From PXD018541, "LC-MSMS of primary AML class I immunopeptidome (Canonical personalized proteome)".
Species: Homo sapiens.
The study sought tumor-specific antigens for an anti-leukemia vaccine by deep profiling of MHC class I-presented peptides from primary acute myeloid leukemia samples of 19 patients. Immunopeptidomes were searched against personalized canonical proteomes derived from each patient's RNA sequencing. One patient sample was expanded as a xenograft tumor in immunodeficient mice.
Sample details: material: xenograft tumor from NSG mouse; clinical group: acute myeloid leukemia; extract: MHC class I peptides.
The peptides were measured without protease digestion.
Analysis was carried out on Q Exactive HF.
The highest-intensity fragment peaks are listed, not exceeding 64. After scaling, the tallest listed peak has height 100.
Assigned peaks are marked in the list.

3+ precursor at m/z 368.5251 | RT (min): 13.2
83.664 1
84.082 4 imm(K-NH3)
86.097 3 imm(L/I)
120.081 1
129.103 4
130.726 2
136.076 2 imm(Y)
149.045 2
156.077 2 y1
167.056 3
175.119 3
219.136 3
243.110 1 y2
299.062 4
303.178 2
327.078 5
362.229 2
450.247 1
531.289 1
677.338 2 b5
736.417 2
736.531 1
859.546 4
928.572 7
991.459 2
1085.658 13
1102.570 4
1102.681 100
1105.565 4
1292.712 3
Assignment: YRNKDALSH (fairly high)
Modified residues: none
Molecular formula: C47H74N16O15
Error: +1.4 ppm
Intensity explained: 7%
Bonds covered: 3 of 8
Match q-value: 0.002
From protein: Complex I assembly factor TIMMDC1, mitochondrial (TIMMDC1, Q9NPL8)
Location: 159-167